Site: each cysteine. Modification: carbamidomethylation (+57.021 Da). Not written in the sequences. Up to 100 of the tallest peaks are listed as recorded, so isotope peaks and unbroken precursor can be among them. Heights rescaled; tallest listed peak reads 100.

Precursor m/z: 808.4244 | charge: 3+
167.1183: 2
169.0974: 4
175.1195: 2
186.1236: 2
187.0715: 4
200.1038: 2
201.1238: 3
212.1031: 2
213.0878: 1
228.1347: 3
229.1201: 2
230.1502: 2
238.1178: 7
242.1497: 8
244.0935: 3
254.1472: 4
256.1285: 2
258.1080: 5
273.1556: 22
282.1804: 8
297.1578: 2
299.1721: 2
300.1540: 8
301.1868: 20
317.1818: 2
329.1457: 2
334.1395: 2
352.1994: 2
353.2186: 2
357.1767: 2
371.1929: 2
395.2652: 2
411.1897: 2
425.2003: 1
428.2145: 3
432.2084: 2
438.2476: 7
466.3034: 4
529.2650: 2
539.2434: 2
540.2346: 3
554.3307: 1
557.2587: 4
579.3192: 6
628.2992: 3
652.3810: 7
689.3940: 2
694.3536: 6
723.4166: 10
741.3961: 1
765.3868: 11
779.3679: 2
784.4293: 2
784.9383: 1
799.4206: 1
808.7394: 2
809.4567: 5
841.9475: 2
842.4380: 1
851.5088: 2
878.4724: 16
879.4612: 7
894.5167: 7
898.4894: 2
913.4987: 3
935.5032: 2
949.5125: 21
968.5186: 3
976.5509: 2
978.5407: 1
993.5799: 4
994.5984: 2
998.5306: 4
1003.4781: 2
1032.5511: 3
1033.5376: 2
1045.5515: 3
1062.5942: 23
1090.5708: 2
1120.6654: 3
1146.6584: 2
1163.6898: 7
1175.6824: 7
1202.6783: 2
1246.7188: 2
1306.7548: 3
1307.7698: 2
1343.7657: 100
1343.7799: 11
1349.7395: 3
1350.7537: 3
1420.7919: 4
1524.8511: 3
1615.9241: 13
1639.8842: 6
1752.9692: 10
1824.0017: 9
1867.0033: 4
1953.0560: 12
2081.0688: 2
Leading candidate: ADLQEALDFAGEGLVK[Carbamyl]ATIHPGK
Conf.: highly likely, 90%
Modified residues: carbamylation on K16 | Chemical formula: C107H171N29O35 | Calculated monoisotopic mass: 2422.2492 Da | Matched intensity: 26% | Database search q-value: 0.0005 | Order not fixed by the main ion series: A1-D2, G11-E12, G13-L14, T18-I19, P21-K23
Peak identities:
| m/z | ion |
|---|---|
| 186.1236 | y2-H2O |
| 187.0715 | b2 |
| 244.0935 | int GEG |
| 258.1080 | int AGE |
| 300.1540 | b3 |
| 301.1868 | y3 |
| 329.1457 | int QEA |
| 334.1395 | int DFA |
| 352.1994 | int TIH |
| 357.1767 | int DLQ |
| 371.1929 | int LQE |
| 411.1897 | b4-NH3 |
| 428.2145 | b4 |
| 438.2476 | y4 |
| 529.2650 | a5 |
| 539.2434 | b5-H2O |
| 540.2346 | b5-NH3 |
| 557.2587 | b5 |
| 628.2992 | b6 |
| 652.3810 | y6 |
| 723.4166 | y7 |
| 784.4293 | y15 2+ |
| 841.9475 | y16 2+ |
| 894.5167 | y8 |
| 898.4894 | y17 2+ |
| 976.5509 | y9-NH3 |
| 993.5799 | y9 |
| 998.5306 | y19 2+ |
| 1003.4781 | b9 |
| 1146.6584 | y11-NH3 |
| 1163.6898 | y11 |
| 1349.7395 | y13 |
| 1350.7537 | y13 M+1 |
| 1420.7919 | y14 |
| 1867.0033 | y18 |

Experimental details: The sample material stems from Pseudomonas aeruginosa BWHPSA046. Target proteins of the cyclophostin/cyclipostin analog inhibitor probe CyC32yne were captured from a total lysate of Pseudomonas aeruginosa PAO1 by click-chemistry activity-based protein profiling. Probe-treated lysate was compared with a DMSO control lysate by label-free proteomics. Experimental condition: strain: PAO1; material: total cell lysate; extract: streptavidin enrichment of desthiobiotin-clicked proteins. The proteins had been digested by trypsin. Measurements were performed with Q Exactive Plus as the instrument. Charge deconvolution was applied to those fragments whose charge was readable.